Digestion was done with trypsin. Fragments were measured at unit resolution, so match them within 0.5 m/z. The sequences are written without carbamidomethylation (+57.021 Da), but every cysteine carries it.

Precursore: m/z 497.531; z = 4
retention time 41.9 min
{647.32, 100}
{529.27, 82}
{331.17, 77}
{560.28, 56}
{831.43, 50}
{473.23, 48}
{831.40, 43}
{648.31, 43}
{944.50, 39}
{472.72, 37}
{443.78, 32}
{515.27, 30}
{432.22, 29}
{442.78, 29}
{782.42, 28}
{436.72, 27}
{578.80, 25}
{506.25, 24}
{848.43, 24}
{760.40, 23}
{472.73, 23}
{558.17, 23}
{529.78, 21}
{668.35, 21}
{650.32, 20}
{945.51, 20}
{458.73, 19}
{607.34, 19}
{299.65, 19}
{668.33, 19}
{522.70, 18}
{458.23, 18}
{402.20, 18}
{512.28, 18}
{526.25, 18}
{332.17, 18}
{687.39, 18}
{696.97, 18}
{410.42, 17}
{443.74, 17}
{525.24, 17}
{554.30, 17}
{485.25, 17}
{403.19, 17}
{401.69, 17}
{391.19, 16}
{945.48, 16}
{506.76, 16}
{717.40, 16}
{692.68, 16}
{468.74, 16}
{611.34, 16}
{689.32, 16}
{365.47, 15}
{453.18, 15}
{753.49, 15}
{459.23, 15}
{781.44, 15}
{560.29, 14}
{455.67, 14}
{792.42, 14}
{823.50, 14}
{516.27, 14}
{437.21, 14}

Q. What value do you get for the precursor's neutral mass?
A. Result 1986.095 Da; calc: (m/z − 1.00728) × 4.

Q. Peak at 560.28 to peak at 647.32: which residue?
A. Gap: 87.04 | Match: serine (S) | Residue mass: 87.03

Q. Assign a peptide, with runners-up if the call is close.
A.
#1 M(ox)KHIAAYLLVALSGATPSK	very high, 99%

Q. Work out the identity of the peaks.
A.
m/z 331.17: y3
m/z 432.22: y4
m/z 560.28: y6
m/z 647.32: y7
m/z 760.40: y8
m/z 526.25: b4
m/z 668.35: b6
m/z 944.50: b8
m/z 473.23: b8^2
m/z 529.27: b9^2
m/z 485.25: y5-H2O
m/z 650.32: b6-H2O
m/z 578.80: y12^2 or b10^2
m/z 831.40: y9 or b7
m/z 648.31: y7 M+1
m/z 945.48: b8 M+1

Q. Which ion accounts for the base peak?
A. You are looking at y7 at m/z 647.32, which corresponds to the last 7 residues (SGATPSK), charge 1+.